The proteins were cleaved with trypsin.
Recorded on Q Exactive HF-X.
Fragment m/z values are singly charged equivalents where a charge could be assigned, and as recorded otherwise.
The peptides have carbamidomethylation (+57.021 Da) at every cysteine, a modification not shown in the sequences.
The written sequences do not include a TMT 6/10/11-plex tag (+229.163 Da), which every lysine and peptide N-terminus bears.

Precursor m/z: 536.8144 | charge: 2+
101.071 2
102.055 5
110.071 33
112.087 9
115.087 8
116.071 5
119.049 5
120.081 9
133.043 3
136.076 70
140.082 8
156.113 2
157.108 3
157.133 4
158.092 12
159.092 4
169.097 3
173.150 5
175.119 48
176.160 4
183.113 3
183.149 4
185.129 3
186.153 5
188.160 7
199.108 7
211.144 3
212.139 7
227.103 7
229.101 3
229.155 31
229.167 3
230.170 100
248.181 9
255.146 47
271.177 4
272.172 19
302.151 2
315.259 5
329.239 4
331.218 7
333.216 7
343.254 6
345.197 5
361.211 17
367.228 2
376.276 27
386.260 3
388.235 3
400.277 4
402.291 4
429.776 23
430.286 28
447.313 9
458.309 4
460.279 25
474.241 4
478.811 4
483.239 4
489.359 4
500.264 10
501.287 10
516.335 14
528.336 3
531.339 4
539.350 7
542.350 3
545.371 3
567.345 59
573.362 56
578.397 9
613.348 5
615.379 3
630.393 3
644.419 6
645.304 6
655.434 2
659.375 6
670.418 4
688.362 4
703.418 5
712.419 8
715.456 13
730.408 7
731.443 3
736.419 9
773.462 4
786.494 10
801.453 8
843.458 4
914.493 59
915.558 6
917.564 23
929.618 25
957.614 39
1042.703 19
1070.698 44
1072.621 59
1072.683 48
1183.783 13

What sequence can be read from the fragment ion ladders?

The precursor, m/z 536.8144 with charge state 2+, has neutral mass 1071.614 Da.

y series read C-terminus first; origin at water plus a proton (19.018):
y1 175.119: +156.101 = R
y2 272.172: +97.053 = P
y4 500.264: +228.092 = a gap that may be D + L/I, or E + V, or M + P, or N + N (this step gives no order)
y5 613.348: +113.084 = L/I
y6 712.419: +99.071 = V
Remaining mass between the last y ion and MH+: 360.20 = M with the terminal +229.16

Starting from a proton (1.007), the b series reads from the N-terminus:
b1 361.211: +360.204 = M with the terminal +229.16
b2 460.279: +99.068 = V
b3 573.362: +113.083 = L/I
b4 670.418: +97.056 = P
b5 801.453: +131.035 = M
MH+ less water exceeds the last b ion by 253.16, corresponding to a gap that may be P + R (this step gives no order)

The sequence assigned to this spectrum is MVLPMPR, and its computed mass is 1071.614 Da. The ladders do not distinguish L from I.

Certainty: secure
Labelled peaks: 112.087 -> imm. R-NH3, 157.108 -> y1-H2O, 158.092 -> y1-NH3, 175.119 -> y1, 230.170 -> tag ion, 255.146 -> y2-NH3, 272.172 -> y2, 333.216 -> a1, 361.211 -> b1, 460.279 -> b2, 483.239 -> y4-NH3, 500.264 -> y4, 545.371 -> a3, 573.362 -> b3, 613.348 -> y5, 670.418 -> b4, 712.419 -> y6, 773.462 -> a5, 801.453 -> b5, 1072.621 -> precursor